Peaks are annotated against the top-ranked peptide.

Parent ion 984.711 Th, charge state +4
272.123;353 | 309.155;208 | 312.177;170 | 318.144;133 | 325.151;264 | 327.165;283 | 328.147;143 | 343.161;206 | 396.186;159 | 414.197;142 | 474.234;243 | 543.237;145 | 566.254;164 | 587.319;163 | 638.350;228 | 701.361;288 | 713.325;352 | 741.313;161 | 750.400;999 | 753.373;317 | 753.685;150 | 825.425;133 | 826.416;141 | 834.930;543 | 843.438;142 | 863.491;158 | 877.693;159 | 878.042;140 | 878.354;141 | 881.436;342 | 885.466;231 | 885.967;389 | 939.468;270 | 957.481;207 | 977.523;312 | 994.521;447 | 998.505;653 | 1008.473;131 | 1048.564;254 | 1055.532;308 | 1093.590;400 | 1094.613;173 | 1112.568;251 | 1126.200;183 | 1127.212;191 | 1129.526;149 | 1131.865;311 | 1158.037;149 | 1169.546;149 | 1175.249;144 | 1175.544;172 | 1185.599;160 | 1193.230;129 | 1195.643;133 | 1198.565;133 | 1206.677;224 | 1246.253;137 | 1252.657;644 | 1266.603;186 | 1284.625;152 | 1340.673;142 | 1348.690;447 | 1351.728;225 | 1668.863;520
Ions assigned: 272.123 -> b3, 325.151 -> b4-H2O, 343.161 -> b4, 396.186 -> b5-H2O, 414.197 -> b5, 543.237 -> b6, 638.350 -> y6, 753.373 -> y7, 881.436 -> y8, 994.521 -> y9, 1093.590 -> y10, 1129.526 -> y21++, 1131.865 -> y32+++, 1158.037 -> y22++, 1175.544 -> b12-H2O, 1198.565 -> y34+++, 1206.677 -> y11
Proposed peptide: EAAAAEPPRENGLDEAGPGDETTGQEVIVIQDTGFSVK, carrying a potassium ion in place of a proton (+37.956 Da) at an undetermined site, probability 0.40

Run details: Species in the dataset: Homo sapiens and Mus musculus. Digestion enzyme: trypsin. Instrument = Q Exactive.